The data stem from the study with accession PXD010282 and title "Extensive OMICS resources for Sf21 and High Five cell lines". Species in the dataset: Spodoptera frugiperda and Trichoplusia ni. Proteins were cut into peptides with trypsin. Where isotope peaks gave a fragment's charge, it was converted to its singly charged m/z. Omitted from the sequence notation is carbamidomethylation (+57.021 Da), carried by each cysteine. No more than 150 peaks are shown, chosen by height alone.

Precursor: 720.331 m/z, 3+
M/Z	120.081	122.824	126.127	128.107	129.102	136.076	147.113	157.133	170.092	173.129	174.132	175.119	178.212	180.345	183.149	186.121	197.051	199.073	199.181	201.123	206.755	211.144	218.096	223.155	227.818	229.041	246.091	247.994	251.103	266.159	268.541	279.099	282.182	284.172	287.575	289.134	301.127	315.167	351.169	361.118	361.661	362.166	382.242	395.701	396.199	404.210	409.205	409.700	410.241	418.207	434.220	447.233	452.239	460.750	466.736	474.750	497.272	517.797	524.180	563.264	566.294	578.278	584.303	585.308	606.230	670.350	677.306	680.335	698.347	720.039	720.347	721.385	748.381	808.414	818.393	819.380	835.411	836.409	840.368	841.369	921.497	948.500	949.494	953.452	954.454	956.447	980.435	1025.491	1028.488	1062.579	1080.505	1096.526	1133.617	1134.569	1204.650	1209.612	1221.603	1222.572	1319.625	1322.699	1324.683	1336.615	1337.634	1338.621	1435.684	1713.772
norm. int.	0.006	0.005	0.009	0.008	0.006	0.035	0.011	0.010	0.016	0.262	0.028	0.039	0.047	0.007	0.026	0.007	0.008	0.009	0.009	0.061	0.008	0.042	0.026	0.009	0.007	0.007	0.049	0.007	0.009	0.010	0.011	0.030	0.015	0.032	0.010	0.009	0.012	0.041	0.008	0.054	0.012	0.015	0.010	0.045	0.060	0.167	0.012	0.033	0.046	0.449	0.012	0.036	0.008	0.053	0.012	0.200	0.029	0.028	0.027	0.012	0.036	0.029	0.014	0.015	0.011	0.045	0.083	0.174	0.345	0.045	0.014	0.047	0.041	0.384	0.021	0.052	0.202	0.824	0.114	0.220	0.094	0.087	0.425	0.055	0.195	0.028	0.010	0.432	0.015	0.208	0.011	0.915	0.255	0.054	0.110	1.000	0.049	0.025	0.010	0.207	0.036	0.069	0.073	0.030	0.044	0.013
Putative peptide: TVNMDYVDSGELSGLMYHK (0.99)
Monoisotopic mass: 2157.9711 Da
Intensity explained: 19%
Source protein: Protein peste-like isoform X1 (LOC113497454, A0A7E5VWV3)
Protein positions: 307-325
Species: Trichoplusia ni
Order taken from the database: T1-V2, D5-Y6, G10-E11, G14-L15
Assigned peaks: [(129.102, "y1-H2O"), (136.076, "Imm-Y"), (147.113, "y1"), (173.129, "a2"), (174.132, "a2 M+1"), (201.123, "b2"), (266.159, "y2-H2O"), (284.172, "y2"), (315.167, "b3"), (409.205, "y7-H2O++"), (409.700, "y7-NH3++"), (418.207, "y7++"), (447.233, "y3"), (474.750, "y8++"), (578.278, "y4"), (748.381, "y6"), (818.393, "y7-NH3"), (835.411, "y7"), (948.500, "y8"), (1134.569, "y10"), (1221.603, "y11"), (1336.615, "y12"), (1435.684, "y13"), (1713.772, "y15")]